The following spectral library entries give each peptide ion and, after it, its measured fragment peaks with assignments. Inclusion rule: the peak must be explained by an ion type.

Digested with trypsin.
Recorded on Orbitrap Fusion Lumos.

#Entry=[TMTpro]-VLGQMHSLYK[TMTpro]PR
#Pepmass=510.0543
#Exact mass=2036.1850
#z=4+
m/e	Relative intensity	Annotation
110.071	68.4	imm. H
225.099	5.5	int HS
255.146	8.8	y2-NH3
269.107	7.4	int MH
272.172	9.9	y2
299.172	5.9	int LGQ
305.215	39.7	whole tag
352.741	4.8	y3++
376.289	18.7	a1
402.243	20.0	y7+++
404.284	88.5	b1
434.274	10.8	y4++
485.778	8.8	b6++
490.815	23.7	y5++
505.798	18.7	parent-NH3++++
517.369	36.2	b2
529.292	14.6	b7++
534.331	100.0	y6++
574.389	44.7	b3
602.861	65.7	y7++
668.381	39.5	y8++
674.454	17.1	a4
702.448	84.0	b4
704.473	5.4	y3
723.897	9.3	y9-NH3++
752.414	7.8	y10-NH3++
760.922	22.0	y10++
796.491	7.7	int SLYK[TMTpro]
805.494	10.2	a5
816.464	5.7	b5-NH3
817.463	30.5	y11++
833.489	35.5	b5
867.535	5.0	y4
980.628	7.1	y5
1067.657	19.2	y6
//
Confidence: very strong, 99%